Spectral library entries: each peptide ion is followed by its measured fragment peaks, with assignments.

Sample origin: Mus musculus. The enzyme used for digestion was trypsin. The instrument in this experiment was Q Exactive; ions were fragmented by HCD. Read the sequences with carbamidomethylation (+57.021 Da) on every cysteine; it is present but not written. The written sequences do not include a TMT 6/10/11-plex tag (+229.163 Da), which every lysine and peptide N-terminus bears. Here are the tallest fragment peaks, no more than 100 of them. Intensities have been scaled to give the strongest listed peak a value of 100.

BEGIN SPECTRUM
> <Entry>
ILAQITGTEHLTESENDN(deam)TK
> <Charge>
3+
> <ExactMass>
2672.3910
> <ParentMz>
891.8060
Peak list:
101.07 (3) <immonium Q>; 102.06 (3) <immonium E>; 110.07 (100) <immonium H>; 120.08 (3); 136.08 (4); 156.08 (2);
159.08 (3) <internal TG>; 175.12 (3); 175.16 (3); 176.08 (3); 176.16 (3); 178.13 (3);
186.15 (4); 188.16 (6); 197.13 (3) <internal IT-H2O>; 213.09 (3); 215.14 (2) <internal IT>; 221.10 (10);
223.16 (8) <internal HL-CO>; 230.17 (74) <whole tag>; 239.11 (3) <internal EH-CO>; 242.11 (8); 248.18 (2); 249.10 (8) <internal EH-H2O>;
251.15 (14) <internal HL>; 267.11 (8) <internal EH>; 285.12 (3); 290.16 (3); 303.13 (3); 313.19 (2) <internal LAQ>;
315.26 (15) <a1>; 316.18 (5); 328.22 (4); 343.25 (28) <b1>; 355.07 (4); 368.16 (2) <internal TEH>;
376.28 (26) <y1>; 380.19 (3) <internal EHL>; 384.76 (4); 426.28 (4); 433.30 (3); 435.29 (9);
446.24 (2); 454.79 (4); 455.29 (4); 456.34 (24) <b2>; 459.31 (2) <y2-H2O>; 477.32 (60) <y2>;
505.32 (5); 505.82 (5); 526.23 (2); 527.38 (25) <b3>; 539.34 (2); 544.40 (5);
569.84 (3); 592.35 (23) <y3>; 624.87 (2); 625.37 (3); 627.44 (5) <a4>; 633.37 (9);
638.37 (8) <b10-H2O++>; 639.31 (4); 647.37 (23) <b10++>; 655.43 (58) <b4>; 689.92 (4); 703.92 (6) <b11++>;
707.38 (8) <y4>; 740.52 (3) <a5>; 745.43 (6) <b12-H2O++>; 745.93 (7) <b12-H2O++ isotope>; 754.44 (3) <b12++>; 768.52 (29) <b5>;
790.38 (2); 804.39 (3) <y5-NH3>; 809.95 (2) <b13-H2O++>; 821.42 (11) <y5>; 825.54 (2); 839.47 (3);
851.55 (2) <b6-H2O>; 853.97 (2); 869.57 (14) <b6>; 893.98 (4); 908.57 (2) <b7-H2O>; 926.59 (7) <b7>;
932.45 (2) <y6-H2O>; 933.46 (3) <y6-H2O isotope>; 950.46 (7) <y6>; 1009.63 (6) <b8-H2O>; 1027.64 (10) <b8>; 1037.50 (12) <y7>;
1112.65 (2); 1128.68 (2) <a9>; 1138.67 (10) <b9-H2O>; 1148.52 (3) <y8-H2O>; 1156.68 (23) <b9>; 1166.53 (5) <y8>;
1249.57 (2) <y9-H2O>; 1250.56 (3) <y9-NH3>; 1267.59 (15) <y9>; 1380.67 (5) <y10>
END SPECTRUM
ID confidence: confident

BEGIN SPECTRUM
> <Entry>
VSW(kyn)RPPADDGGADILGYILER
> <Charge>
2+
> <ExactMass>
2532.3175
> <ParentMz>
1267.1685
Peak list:
110.07 (9); 112.09 (3) <immonium R-NH3>; 115.09 (11); 116.07 (7); 120.08 (7); 136.08 (16) <immonium Y>;
143.08 (3); 157.11 (3) <y1-H2O>; 158.09 (8) <y1-NH3>; 173.15 (3); 174.06 (3); 175.12 (44) <y1>;
176.16 (7); 188.16 (9); 227.10 (3); 230.17 (100) <whole tag>; 230.18 (3); 243.13 (7);
301.21 (3); 301.24 (13) <a1>; 310.14 (3); 313.24 (3); 329.24 (18) <b1>; 334.18 (8) <internal LGY>;
355.16 (4); 376.28 (11); 415.25 (7); 416.27 (3) <b2>; 417.25 (3) <y3>; 430.29 (3);
433.30 (18); 446.27 (9); 447.26 (3) <internal ILGY>; 458.28 (9); 497.24 (6); 529.32 (3);
539.34 (4); 568.40 (10); 571.81 (3); 606.34 (10) <b3>; 623.37 (10); 629.33 (8);
631.42 (6); 642.40 (7); 653.49 (3); 672.37 (3); 681.49 (7); 691.34 (3);
717.43 (4); 720.43 (23); 729.39 (9); 734.45 (3) <a4>; 745.42 (14) <b4-NH3>; 762.45 (17) <b4>;
770.46 (3); 779.38 (9) <b13++>; 783.49 (4); 803.50 (16); 805.50 (3); 826.41 (3);
836.42 (4); 840.02 (3); 845.11 (6); 854.41 (8); 863.50 (3) <y7>; 868.02 (3);
892.46 (4) <b15++>; 908.48 (3); 911.04 (13); 911.55 (19); 920.98 (13) <b16++>; 925.51 (44);
967.49 (3); 968.56 (3); 976.58 (44) <y8>; 988.50 (3); 1002.51 (4) <b17++>; 1003.51 (6);
1025.60 (6); 1038.59 (6); 1059.05 (6) <b18++>; 1074.64 (12); 1087.62 (14); 1096.14 (12);
1096.64 (22); 1136.65 (3); 1142.62 (31) <b8>; 1153.68 (6); 1186.65 (3); 1187.64 (3);
1237.15 (6); 1240.63 (4); 1257.64 (24) <b9>; 1276.69 (28) <y12>; 1391.72 (18) <y13>; 1395.86 (3);
1557.74 (7) <b13>; 1558.74 (9) <b13 isotope>; 1605.98 (9); 1771.88 (3) <y17>
END SPECTRUM
ID confidence: fairly confident

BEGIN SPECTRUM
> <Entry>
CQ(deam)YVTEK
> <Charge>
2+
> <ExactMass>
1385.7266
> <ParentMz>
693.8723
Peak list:
100.10 (2); 102.06 (2) <immonium E>; 110.07 (15); 112.09 (2); 116.07 (6); 136.08 (2) <immonium Y>;
158.09 (2); 158.12 (11); 173.15 (8); 175.12 (11); 175.16 (2); 176.16 (7);
186.08 (6); 186.15 (6); 188.13 (3); 188.16 (14); 202.14 (1); 229.17 (3);
230.17 (100) <whole tag>; 237.13 (3); 246.16 (2); 248.18 (2); 254.16 (2); 272.12 (1);
273.21 (2); 299.19 (2); 312.17 (1); 313.24 (2); 315.26 (2); 316.22 (2);
329.24 (4); 331.22 (2); 343.26 (5); 344.21 (4) <y4-H2O++>; 345.20 (2); 359.21 (2);
363.19 (14); 367.27 (2); 376.25 (2); 376.28 (40) <y1>; 391.19 (19); 407.76 (1);
408.21 (2); 424.78 (2); 427.25 (5); 430.29 (2); 447.31 (2); 458.28 (2);
487.31 (1) <y2-H2O>; 491.25 (7) <a2>; 503.29 (2); 505.32 (8) <y2>; 516.27 (1); 516.31 (2);
519.24 (20) <b2>; 525.82 (6); 538.83 (1); 543.64 (1); 556.84 (2); 559.33 (2);
560.36 (9); 589.30 (3); 606.37 (22) <y3>; 614.31 (2); 631.34 (25); 643.40 (2);
647.02 (2); 654.31 (15) <a3>; 662.85 (2); 667.37 (2); 670.36 (1); 673.38 (2);
675.42 (1); 682.31 (23) <b3>; 685.36 (2) <p-NH3++>; 687.38 (2); 688.38 (7); 690.86 (2);
705.43 (9) <y4>; 712.38 (2); 753.38 (2) <a4>; 759.41 (5); 781.37 (12) <b4>; 797.48 (1);
860.45 (2); 868.50 (4) <y5>; 882.42 (5) <b5>; 888.45 (3); 921.99 (2); 966.48 (1);
996.56 (2); 997.56 (2); 1011.46 (5) <b6>; 1029.48 (2); 1157.58 (2); 1213.61 (2);
1214.60 (2); 1228.61 (2); 1229.61 (9); 1231.62 (11)
END SPECTRUM
ID confidence: confident